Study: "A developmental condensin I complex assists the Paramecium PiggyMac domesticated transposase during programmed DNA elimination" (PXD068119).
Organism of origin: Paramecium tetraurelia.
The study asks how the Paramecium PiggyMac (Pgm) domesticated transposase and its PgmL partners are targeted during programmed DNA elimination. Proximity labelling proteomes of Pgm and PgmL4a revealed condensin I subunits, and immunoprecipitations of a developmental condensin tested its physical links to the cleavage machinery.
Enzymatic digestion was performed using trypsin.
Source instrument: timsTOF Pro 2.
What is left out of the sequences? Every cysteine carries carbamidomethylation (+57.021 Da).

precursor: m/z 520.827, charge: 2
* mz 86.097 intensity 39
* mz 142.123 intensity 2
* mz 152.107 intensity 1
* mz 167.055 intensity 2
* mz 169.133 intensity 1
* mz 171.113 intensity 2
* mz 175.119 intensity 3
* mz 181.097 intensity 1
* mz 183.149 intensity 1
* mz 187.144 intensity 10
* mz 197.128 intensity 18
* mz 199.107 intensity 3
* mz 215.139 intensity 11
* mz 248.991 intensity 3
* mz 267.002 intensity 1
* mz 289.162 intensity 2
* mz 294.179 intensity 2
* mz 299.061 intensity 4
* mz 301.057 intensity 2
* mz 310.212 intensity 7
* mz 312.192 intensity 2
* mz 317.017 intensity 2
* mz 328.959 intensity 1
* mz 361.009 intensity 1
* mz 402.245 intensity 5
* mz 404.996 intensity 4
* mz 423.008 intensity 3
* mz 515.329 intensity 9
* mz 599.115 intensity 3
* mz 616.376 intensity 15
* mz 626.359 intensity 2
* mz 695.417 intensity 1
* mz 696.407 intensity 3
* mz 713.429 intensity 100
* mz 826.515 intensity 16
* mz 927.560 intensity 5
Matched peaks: {"175.119": "y1", "289.162": "y2", "402.245": "y3", "515.329": "y4", "616.376": "y5", "713.429": "y6", "826.515": "y7", "927.560": "y8", "215.139": "b2", "695.417": "y6-H2O", "696.407": "y6-NH3", "197.128": "b2-H2O", "310.212": "b3-H2O", "187.144": "a2", "171.113": "int(PT-CO)", "181.097": "int(PT-H2O)", "199.107": "int(PT)", "294.179": "int(TLP-H2O)", "312.192": "int(TLP)", "86.097": "imm. L/I"}
Best candidate: LTLPTIINR
Estimated confidence: 0.99
PTMs: none | Formula: C47H85N13O13 | Calculated monoisotopic mass: 1039.6390 Da | Share of listed intensity explained: 89% | Bond coverage: 8 of 8 | From protein: SP-RING-type domain-containing protein (GSPATT00018663001, A0DN41) | Protein positions: 19-27 | Protein's organism: Paramecium tetraurelia | Observed mass: 1039.639 Da